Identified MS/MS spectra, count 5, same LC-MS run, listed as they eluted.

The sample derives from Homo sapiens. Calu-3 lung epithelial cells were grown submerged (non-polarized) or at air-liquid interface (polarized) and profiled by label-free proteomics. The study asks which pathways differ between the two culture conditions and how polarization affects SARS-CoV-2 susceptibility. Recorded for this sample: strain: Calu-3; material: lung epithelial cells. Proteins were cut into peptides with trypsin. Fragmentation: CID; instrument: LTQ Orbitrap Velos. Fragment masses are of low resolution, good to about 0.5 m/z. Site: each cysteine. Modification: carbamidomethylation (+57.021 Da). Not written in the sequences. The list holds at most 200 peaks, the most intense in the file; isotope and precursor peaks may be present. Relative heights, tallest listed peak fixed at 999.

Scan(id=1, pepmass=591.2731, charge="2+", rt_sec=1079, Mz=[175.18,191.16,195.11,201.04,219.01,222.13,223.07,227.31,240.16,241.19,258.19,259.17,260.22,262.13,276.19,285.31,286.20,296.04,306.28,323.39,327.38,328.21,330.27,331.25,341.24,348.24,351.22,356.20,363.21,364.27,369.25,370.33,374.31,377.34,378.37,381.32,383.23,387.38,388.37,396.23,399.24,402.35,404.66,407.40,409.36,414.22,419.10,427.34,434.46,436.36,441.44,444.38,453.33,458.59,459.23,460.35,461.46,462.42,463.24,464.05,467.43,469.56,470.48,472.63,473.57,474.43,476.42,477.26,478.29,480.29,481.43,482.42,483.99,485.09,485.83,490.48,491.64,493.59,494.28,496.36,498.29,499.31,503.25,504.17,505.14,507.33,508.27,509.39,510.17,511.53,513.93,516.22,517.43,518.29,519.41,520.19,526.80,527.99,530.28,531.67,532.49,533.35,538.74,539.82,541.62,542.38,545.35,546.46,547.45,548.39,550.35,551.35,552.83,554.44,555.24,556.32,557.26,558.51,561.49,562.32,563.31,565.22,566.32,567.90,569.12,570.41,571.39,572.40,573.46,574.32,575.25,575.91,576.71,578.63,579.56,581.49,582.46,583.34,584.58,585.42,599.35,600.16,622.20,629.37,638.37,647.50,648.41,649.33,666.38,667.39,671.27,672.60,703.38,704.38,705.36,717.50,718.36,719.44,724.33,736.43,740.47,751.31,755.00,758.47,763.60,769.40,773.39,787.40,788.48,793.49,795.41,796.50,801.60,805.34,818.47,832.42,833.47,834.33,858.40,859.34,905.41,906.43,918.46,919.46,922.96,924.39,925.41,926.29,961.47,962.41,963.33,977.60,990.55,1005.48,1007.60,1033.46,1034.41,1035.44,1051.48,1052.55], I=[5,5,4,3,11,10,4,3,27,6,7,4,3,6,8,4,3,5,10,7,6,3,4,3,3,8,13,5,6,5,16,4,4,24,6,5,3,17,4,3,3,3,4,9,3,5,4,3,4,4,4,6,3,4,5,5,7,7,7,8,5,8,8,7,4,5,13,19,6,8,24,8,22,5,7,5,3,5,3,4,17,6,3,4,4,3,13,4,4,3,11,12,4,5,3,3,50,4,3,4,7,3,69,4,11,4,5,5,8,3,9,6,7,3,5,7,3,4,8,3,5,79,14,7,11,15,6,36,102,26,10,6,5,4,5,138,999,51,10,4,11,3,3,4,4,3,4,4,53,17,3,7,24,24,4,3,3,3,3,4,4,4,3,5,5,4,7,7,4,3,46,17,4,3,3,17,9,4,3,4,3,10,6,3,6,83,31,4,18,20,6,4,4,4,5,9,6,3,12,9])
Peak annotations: y3 (377.34), y5 (565.22), y6 (666.38), y7 (795.41), y8 (924.39), y9++ (526.80), b2-H2O (240.16), prec-H2O++ (582.46), y3 isotope (378.37), y5 isotope (566.32), y6 isotope (667.39), y7 isotope (796.50), y8 isotope (925.41)
Proposed peptide: EKEETGMAMR
Posterior probability: 99%
Modifications: none
Elemental formula: C46H80N14O18S2
Calculated monoisotopic mass: 1180.5216 Da
Residues the ladder does not order: G6-M7, A8-R10

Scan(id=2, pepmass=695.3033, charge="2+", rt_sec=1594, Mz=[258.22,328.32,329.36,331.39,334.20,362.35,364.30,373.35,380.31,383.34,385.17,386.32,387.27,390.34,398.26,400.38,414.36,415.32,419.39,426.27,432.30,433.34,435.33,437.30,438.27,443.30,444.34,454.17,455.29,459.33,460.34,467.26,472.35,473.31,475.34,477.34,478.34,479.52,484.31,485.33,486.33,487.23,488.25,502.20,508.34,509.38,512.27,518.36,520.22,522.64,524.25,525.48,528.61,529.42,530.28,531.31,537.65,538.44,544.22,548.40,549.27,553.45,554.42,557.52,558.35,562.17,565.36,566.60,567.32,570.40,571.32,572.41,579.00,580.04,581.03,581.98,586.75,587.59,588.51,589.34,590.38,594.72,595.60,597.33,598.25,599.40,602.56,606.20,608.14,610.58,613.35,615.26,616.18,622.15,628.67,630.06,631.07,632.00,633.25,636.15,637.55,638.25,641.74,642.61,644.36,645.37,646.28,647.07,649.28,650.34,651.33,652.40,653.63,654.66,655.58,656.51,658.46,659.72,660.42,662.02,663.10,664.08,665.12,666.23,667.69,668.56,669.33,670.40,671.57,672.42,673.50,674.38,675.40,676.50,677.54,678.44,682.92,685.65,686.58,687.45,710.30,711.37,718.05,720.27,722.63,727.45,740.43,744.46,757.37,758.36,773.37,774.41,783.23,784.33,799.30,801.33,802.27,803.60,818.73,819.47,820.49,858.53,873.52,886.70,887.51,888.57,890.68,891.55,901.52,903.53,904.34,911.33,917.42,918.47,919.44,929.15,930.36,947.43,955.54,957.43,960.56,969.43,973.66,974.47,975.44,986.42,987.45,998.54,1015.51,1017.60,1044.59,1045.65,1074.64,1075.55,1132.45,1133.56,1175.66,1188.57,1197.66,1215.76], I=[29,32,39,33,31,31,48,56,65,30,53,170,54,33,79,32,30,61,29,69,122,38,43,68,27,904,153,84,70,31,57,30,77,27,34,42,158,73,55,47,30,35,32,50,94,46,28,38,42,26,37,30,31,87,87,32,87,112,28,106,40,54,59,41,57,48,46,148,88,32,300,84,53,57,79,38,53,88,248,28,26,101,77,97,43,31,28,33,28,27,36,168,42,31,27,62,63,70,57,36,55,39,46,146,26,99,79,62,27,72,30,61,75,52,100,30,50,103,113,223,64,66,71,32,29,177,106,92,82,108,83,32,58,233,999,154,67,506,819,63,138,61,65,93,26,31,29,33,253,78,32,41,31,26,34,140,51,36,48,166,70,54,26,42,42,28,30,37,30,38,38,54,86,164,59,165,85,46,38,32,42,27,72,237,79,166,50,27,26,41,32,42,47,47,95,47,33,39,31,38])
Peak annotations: y3 (386.32), y4 (443.30), y5 (571.32), y6 (757.37), y7 (917.42), y8 (974.47), y9++ (538.44), y10 (1132.45), b2 (258.22), b6 (633.25), b7 (819.47), b8 (947.43), b4-H2O (398.26), b6-H2O (615.26), b7-H2O (801.33), b9-H2O (986.42), prec-H2O++ (686.58), y3 isotope (387.27), y4 isotope (444.34), y5 isotope (572.41), y6 isotope (758.36), b7 isotope (820.49), y8 isotope (975.44), y10 isotope (1133.56)
Proposed peptide: EQGTGCWQGPNR
Posterior probability: 99%
Modifications: only the fixed ones
Elemental formula: C56H84N20O20S
Calculated monoisotopic mass: 1388.5891 Da
Residues the ladder does not order: E1-Q2, P10-R12

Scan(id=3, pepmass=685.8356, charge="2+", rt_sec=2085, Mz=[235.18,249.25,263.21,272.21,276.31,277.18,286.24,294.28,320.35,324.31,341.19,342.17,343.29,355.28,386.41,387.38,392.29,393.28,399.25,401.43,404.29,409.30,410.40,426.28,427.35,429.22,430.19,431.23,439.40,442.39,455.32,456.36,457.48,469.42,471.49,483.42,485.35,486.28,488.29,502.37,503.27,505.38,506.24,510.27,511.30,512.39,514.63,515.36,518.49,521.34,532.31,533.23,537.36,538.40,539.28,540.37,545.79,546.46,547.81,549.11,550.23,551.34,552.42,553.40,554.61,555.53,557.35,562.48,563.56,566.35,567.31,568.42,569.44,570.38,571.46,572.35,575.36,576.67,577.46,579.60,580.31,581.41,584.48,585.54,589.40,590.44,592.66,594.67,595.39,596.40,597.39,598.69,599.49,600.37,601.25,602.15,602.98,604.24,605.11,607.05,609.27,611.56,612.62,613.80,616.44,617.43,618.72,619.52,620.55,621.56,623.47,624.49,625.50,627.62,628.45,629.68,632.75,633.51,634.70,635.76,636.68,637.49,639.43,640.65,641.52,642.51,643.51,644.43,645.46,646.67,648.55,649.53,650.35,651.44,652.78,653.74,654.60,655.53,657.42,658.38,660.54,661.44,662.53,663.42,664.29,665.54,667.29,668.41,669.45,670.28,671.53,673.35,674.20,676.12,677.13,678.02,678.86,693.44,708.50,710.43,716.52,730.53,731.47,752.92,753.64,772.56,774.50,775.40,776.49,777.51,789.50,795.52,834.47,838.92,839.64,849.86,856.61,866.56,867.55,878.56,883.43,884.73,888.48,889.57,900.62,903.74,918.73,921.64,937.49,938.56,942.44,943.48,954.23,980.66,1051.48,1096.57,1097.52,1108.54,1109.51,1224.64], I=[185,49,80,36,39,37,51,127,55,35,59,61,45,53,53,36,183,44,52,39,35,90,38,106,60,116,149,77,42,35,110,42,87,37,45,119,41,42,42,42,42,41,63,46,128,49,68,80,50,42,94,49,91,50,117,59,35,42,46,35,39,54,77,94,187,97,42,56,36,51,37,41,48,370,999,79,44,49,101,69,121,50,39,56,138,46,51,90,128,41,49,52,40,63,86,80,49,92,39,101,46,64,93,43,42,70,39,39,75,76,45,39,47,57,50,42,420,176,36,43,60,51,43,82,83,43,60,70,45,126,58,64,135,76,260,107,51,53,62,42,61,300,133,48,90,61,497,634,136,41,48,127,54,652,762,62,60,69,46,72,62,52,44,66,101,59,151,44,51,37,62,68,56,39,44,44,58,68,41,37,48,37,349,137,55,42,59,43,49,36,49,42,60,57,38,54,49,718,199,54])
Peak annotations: y3 (404.29), y4 (532.31), y5 (661.44), y6 (774.50), y7 (888.48), y9 (1108.54), b2 (263.21), b4 (483.42), b5 (597.39), b6 (710.43), b9 (1096.57), b10 (1224.64), y4-NH3 (515.36), b5-NH3 (580.31), a2 (235.18), a4 (455.32), prec-H2O++ (677.13), b5-NH3 isotope (581.41), y5 isotope (662.53), y6 isotope (775.40), y7 isotope (889.57), y9 isotope (1109.51)
Proposed peptide: YVGYNIEQEQK
Posterior probability: 99%
Modifications: none
Elemental formula: C61H91N15O21
Calculated monoisotopic mass: 1369.6514 Da
Residues the ladder does not order: Y1-V2, G3-Y4

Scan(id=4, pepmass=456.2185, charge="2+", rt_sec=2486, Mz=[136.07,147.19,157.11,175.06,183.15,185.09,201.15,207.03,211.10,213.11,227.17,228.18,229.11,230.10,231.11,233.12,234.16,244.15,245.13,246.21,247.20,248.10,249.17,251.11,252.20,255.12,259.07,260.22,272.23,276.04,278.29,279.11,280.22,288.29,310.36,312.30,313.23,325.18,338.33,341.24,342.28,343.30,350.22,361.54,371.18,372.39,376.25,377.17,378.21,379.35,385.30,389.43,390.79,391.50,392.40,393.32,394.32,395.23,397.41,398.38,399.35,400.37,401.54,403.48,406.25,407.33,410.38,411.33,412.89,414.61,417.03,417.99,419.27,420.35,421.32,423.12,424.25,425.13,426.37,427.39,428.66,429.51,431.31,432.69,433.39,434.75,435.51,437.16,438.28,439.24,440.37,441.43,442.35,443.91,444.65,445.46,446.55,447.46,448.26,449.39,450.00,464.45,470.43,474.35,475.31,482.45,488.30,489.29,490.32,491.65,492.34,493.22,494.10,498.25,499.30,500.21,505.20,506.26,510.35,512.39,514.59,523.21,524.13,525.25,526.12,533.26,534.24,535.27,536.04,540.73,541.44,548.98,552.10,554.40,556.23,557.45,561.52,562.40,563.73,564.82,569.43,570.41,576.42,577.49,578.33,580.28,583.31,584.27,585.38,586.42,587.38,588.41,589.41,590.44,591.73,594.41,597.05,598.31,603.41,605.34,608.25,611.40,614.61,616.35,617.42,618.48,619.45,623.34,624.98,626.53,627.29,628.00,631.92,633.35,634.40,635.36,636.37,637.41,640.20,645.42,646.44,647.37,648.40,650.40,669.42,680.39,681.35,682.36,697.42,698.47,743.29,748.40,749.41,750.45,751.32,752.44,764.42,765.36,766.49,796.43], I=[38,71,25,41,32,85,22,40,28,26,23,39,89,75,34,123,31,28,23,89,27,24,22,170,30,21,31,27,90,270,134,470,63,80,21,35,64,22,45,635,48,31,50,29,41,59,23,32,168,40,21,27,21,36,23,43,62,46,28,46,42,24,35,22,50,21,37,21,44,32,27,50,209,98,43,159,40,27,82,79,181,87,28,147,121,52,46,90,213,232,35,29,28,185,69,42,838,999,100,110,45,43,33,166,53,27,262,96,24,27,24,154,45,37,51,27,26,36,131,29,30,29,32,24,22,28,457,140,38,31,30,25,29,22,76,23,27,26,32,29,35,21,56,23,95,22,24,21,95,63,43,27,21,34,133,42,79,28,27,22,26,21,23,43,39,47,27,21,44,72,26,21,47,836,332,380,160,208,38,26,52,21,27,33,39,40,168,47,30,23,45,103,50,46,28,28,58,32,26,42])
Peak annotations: y2 (272.23), y3 (419.27), y4 (534.24), y5 (633.35), y6 (748.40), b2 (279.11), b3 (378.21), b4 (493.22), a2 (251.11), a3 (350.22), prec-H2O++ (447.46), b3 isotope (379.35), b4 isotope (494.10), y4 isotope (535.27), y5 isotope (634.40), y6 isotope (749.41)
Proposed peptide: YDVDFPR
Posterior probability: 99%
Modifications: none
Elemental formula: C42H58N10O13
Calculated monoisotopic mass: 910.4185 Da
Residues the ladder does not order: P6-R7

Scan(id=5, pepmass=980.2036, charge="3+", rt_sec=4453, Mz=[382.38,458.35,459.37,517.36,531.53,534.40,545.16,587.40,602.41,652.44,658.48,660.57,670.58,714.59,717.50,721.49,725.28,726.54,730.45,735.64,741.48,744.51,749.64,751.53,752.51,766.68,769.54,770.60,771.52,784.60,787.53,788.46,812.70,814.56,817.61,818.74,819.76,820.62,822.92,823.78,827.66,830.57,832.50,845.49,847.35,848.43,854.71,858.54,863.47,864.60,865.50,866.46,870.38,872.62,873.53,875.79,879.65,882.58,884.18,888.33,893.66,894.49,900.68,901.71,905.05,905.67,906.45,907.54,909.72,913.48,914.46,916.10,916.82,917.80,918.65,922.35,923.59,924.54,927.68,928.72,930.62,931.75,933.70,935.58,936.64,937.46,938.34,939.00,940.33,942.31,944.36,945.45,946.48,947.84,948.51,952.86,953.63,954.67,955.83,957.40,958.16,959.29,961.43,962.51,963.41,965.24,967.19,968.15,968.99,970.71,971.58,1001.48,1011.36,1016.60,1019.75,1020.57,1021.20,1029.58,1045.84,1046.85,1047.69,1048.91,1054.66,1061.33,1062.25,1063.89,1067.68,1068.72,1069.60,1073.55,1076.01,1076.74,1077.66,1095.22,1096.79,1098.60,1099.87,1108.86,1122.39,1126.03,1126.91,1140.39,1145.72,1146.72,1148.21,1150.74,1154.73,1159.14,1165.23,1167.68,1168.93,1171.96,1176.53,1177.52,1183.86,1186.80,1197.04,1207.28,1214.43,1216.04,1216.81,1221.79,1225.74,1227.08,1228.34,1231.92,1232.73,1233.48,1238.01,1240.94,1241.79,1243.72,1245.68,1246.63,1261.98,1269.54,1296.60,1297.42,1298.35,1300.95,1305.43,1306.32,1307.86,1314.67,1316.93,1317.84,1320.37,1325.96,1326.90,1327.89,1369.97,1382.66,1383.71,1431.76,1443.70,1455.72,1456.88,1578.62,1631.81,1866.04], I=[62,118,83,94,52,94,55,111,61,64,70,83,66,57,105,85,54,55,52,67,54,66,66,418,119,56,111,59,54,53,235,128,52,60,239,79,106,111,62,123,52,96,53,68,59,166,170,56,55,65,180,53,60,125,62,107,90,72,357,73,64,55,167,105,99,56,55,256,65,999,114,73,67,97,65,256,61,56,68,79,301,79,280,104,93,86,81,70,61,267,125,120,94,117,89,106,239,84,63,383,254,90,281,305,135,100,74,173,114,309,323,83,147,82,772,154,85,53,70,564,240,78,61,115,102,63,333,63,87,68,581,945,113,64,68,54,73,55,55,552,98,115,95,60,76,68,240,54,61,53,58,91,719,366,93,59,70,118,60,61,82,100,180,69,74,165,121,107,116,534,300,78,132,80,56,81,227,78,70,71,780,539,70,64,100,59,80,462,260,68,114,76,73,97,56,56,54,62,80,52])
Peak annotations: y5 (602.41), y6 (730.45), y7 (817.61), y8 (930.62), y9 (1067.68), y9++ (534.40), y10 (1154.73), y11 (1225.74), y16++ (884.18), y17 (1866.04), y17++ (933.70), y19++ (1019.75), y20++ (1076.01), y21++ (1126.03), y22++ (1176.53), y23++ (1240.94), y24++ (1305.43), y25+++ (913.48), b4 (458.35), b5 (587.40), b7 (787.53), b8 (900.68), b9 (971.58), b20++ (1061.33), b25++ (1325.96), b7-H2O (769.54), b8-H2O (882.58), b9-H2O (953.63), b10-H2O (1054.66), b25-H2O++ (1316.93), b7-H2O isotope (770.60), b7 isotope (788.46), y7 isotope (818.74), b8 isotope (901.71), y8 isotope (931.75), b9-H2O isotope (954.67), y9 isotope (1068.72)
Proposed peptide: LSKEETVLATVQALQTASHLSQQADLR selected as M+1
Posterior probability: 90%
Modifications: none
Elemental formula: C125H213N37O44
Calculated monoisotopic mass: 2936.5567 Da
Residues the ladder does not order: L1-S2, Q12-T16, Q23-D25, L26-R27